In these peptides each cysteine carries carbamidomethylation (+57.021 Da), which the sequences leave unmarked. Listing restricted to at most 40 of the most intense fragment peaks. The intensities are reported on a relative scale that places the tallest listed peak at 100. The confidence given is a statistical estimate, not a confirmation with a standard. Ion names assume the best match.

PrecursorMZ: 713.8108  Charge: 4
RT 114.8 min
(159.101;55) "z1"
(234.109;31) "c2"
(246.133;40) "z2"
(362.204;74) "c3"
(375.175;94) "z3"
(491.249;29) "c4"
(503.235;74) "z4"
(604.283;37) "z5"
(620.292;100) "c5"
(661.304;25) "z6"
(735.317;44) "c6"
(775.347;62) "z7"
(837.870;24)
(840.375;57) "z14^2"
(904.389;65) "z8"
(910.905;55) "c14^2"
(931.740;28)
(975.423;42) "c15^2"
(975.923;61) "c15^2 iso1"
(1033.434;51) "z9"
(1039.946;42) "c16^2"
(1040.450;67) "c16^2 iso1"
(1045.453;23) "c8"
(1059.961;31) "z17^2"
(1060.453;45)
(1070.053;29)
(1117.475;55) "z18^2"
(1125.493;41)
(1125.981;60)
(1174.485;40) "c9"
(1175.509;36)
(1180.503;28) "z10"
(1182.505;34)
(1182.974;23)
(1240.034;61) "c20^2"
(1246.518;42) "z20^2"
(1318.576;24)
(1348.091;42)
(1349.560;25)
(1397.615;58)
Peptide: ESKEEDFYEDLDRFEENGTQESR
Estimated probability: 99%
Modified residues: none
Precursor error: +3.0 ppm
Backbone bonds with an ion: 17 of 22
Protein: Guanylate cyclase soluble subunit beta-1 (Gucy1b1, O54865)
Residues whose order the peaks leave open: E1-S2, F7-Y8, D10-R13

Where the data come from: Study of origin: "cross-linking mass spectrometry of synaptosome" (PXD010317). Derived from Mus musculus. Sample conditions: run type: fraction series; strain: C57BL/6; material: cerebellum; extract: synaptosome fraction; treatment: DSSO cross-linking; fraction: SCX fraction 18. Digest: trypsin. Spectra were acquired by ETD fragmentation; the instrument was LTQ Orbitrap Elite.